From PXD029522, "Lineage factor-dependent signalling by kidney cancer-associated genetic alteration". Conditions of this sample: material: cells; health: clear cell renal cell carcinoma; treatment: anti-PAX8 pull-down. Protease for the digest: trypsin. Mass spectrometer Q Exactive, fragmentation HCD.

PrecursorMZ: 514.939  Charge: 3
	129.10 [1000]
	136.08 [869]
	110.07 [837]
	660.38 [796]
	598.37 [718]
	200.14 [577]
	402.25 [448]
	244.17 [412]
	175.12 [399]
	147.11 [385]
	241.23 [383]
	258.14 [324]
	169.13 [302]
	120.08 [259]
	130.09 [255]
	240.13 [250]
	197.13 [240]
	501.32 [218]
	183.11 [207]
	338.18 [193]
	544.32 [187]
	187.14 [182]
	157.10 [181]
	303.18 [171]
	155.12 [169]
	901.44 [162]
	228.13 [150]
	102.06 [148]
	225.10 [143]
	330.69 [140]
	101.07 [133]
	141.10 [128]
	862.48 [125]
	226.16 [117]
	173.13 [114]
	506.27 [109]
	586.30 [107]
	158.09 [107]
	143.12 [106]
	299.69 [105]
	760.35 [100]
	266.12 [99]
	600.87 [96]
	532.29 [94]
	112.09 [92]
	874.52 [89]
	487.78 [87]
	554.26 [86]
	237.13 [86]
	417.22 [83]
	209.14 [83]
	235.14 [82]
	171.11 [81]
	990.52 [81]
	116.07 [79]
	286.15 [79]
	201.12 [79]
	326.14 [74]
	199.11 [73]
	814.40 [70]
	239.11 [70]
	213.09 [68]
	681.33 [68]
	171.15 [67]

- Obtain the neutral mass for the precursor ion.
  Using (m/z − 1.00728) × 3, the mass is 1541.795 Da.

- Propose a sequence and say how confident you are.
  - NLSTHQTYPVVAGR (secure)

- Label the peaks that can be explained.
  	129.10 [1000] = n/a
	136.08 [869] = Imm-Y
	110.07 [837] = Imm-H
	660.38 [796] = n/a
	598.37 [718] = y_6
	200.14 [577] = a_2
	402.25 [448] = y_4
	244.17 [412] = n/a
	175.12 [399] = y_1
	147.11 [385] = n/a
	241.23 [383] = n/a
	258.14 [324] = n/a
	169.13 [302] = n/a
	120.08 [259] = n/a
	130.09 [255] = n/a
	240.13 [250] = n/a
	197.13 [240] = n/a
	501.32 [218] = y_5
	183.11 [207] = n/a
	338.18 [193] = n/a
	544.32 [187] = n/a
	187.14 [182] = n/a
	157.10 [181] = n/a
	303.18 [171] = y_3
	155.12 [169] = n/a
	901.44 [162] = n/a
	228.13 [150] = b_2
	102.06 [148] = n/a
	225.10 [143] = n/a
	330.69 [140] = n/a
	101.07 [133] = Imm-Q
	141.10 [128] = n/a
	862.48 [125] = y_8
	226.16 [117] = n/a
	173.13 [114] = n/a
	506.27 [109] = n/a
	586.30 [107] = n/a
	158.09 [107] = y_1-NH3
	143.12 [106] = n/a
	299.69 [105] = y_6++
	760.35 [100] = n/a
	266.12 [99] = n/a
	600.87 [96] = n/a
	532.29 [94] = n/a
	112.09 [92] = Imm-R-NH3
	874.52 [89] = n/a
	487.78 [87] = n/a
	554.26 [86] = n/a
	237.13 [86] = n/a
	417.22 [83] = n/a
	209.14 [83] = n/a
	235.14 [82] = n/a
	171.11 [81] = n/a
	990.52 [81] = n/a
	116.07 [79] = n/a
	286.15 [79] = y_3-NH3
	201.12 [79] = n/a
	326.14 [74] = int STH
	199.11 [73] = n/a
	814.40 [70] = n/a
	239.11 [70] = n/a
	213.09 [68] = n/a
	681.33 [68] = b_6
	171.15 [67] = n/a

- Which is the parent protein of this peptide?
  Isoform 2 of Paired box protein Pax-8 (PAX8, Q06710-2), residues 288 to 301.

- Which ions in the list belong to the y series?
  y1, y3, y4, y5, y6 and y8.

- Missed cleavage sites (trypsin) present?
  The peptide contains none.